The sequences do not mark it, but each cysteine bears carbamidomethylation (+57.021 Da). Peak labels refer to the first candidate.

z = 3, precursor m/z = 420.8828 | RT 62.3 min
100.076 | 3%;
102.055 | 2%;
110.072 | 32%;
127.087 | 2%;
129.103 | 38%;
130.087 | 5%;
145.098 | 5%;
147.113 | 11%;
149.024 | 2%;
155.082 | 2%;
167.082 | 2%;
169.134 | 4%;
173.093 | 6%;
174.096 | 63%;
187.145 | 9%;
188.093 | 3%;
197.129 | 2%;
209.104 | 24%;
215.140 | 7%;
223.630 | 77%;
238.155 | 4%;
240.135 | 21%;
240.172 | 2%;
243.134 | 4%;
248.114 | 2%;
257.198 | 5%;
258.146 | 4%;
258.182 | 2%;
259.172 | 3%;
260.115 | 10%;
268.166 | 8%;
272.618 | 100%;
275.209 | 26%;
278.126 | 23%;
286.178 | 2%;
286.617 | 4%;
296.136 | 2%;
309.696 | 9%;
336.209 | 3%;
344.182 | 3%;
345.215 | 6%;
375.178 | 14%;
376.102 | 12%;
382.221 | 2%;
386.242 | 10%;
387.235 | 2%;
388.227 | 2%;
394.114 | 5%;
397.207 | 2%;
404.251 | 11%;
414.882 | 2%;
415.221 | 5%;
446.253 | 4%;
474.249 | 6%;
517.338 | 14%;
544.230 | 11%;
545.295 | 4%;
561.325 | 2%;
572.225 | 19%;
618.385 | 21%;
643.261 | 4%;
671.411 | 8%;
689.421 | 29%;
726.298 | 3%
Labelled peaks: 147.113 -> y1 +K, 275.209 -> y2 +K, 404.251 -> y3 +E, 517.338 -> y4 +L, 259.172 -> y4(2+), 618.385 -> y5 +T, 309.696 -> y5(2+), 689.421 -> y6 +A, 345.215 -> y6(2+), 209.104 -> b2 +HA, 376.102 -> b3 +S[Phospho], 572.225 -> b5 +PV, 286.617 -> b5(2+), 643.261 -> b6 +A, 129.103 -> y1-18, 130.087 -> y1-17, 257.198 -> y2-18, 258.182 -> y2-17, 386.242 -> y3-18, 671.411 -> y6-18, 336.209 -> y6-18(2+), 278.126 -> b3-98, 375.178 -> b4-98, 188.093 -> b4-98(2+), 474.249 -> b5-98, 726.298 -> b7-18, 544.230 -> a5, 388.227 -> precursor-98(3+), 414.882 -> precursor-18(3+), 145.098 -> int(AT-28), 155.082 -> int(AT-18), 169.134 -> int(PV-28), 173.093 -> int(AT), 187.145 -> int(TL-28), 197.129 -> int(PV), 215.140 -> int(TL), 240.135 -> int(EK-18), 243.134 -> int(LE), 258.146 -> int(EK), 268.166 -> int(PVA), 286.178 -> int(ATL), 344.182 -> int(TLE), 415.221 -> int(ATLE), 102.055 -> imm E, 110.072 -> imm H
Possible sequences:
#1 HAS[Phospho]PVATLEKK, probability 99%
Mods: phosphorylation on S3
Chemical formula: C52H90N15O19P
Mass error: -0.7 ppm
Intensity explained: 60%
Backbone bonds with an ion: 8 of 10
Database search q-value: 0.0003
From protein: Moesin/ezrin/radixin homolog 1 (frm-1, G5EEG8)
Precursor neutral mass: 1259.627 Da
Order taken from the database: H1-A2, P4-V5

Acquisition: Origin (species): Caenorhabditis elegans. Recorded for this sample: material: whole animals, neuronal proteins labelled by TurboID; genotype: pan-neuronal pkc-1(A160E) gain of function; pan-neuronal TurboID; time: young adult; extract: streptavidin-enriched proteins, phosphopeptides. Protease used: trypsin. Instrument: Q Exactive HF; fragmentation: HCD.